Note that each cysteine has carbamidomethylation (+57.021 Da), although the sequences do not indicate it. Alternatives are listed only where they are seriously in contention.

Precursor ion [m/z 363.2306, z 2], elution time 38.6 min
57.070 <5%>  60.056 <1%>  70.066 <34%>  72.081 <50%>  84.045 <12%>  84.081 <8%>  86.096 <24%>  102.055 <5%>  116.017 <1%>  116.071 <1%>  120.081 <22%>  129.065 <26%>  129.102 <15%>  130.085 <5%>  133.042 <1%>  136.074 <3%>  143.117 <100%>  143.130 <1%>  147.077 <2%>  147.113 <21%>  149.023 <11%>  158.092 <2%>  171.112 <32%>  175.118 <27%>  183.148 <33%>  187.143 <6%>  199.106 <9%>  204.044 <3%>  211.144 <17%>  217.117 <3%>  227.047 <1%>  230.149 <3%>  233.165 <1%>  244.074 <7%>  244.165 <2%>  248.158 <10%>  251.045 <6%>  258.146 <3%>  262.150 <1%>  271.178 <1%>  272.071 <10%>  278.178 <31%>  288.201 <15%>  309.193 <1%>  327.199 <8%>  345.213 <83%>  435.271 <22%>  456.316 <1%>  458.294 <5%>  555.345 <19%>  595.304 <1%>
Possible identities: {"AVPLPTK": 0.98}
Modifications: none
Calculated mass: 724.4483 Da
Precursor mass error: -2.3 ppm
Intensity explained: 71%
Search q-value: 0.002
Source protein: Guanine nucleotide exchange factor SRM1 (SRM1, P21827)
Protein's organism: Saccharomyces cerevisiae
Measured neutral mass: 724.447 Da
Ion assignments:
  147.113 y_1
  248.158 y_2
  345.213 y_3
  458.294 y_4
  555.345 y_5
  278.178 y_5²⁺
  171.112 b_2
  129.102 y_1-H2O
  130.085 y_1-NH3
  230.149 y_2-H2O
  327.199 y_3-H2O
  143.117 a_2
  183.148 int PL-CO
  199.106 int PT
  211.144 int PL
  70.066 imm. P
  72.081 imm. V
  84.081 imm. K-NH3
  86.096 imm. L/I

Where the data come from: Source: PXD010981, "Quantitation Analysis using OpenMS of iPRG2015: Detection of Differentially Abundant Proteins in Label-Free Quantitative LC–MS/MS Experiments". The material is from Saccharomyces cerevisiae. Sample conditions: strain: S288c (ATCC 204508); material: tryptic digest of whole cells with spiked-in protein digests; spike-in mixture: sample 1. The protein sample was treated with trypsin for digestion. The peptide ions were fragmented by HCD; the mass spectrometer was Q Exactive.